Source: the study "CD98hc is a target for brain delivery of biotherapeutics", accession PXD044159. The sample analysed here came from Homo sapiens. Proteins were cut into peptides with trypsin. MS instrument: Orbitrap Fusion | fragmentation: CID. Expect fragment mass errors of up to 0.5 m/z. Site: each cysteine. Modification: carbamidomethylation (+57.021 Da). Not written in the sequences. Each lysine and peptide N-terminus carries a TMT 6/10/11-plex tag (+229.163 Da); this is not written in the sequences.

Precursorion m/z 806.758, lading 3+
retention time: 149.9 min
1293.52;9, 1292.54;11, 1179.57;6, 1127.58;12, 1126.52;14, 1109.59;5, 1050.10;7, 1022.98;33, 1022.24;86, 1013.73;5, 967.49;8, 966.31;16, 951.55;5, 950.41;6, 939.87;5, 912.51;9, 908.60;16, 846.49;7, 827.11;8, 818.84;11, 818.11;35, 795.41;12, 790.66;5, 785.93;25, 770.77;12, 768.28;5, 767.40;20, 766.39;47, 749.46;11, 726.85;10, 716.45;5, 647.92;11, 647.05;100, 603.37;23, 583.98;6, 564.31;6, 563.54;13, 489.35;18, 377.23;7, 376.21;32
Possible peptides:
1) YVACGGLDNICSIYNLK: 0.99
Modifications: only the fixed ones; Explained intensity: 73%; Cleavages seen: 10 of 16; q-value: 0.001; Neutral mass: 2417.252 Da
Fragment assignments:
y1	376.21
y1 isotope	377.23
y2	489.35
y3	603.37
b10++	647.05
b11++	726.85
y4-NH3	749.46
y4	766.39
y4 isotope	767.40
b12++	770.77
b13-H2O++	818.11
b13++	827.11
b14++	908.60
b7	950.41
b7 isotope	951.55
y16++	1013.73
b16++	1022.24
y7-NH3	1109.59
y7	1126.52
y7 isotope	1127.58
b9	1179.57
b10	1292.54
b10 isotope	1293.52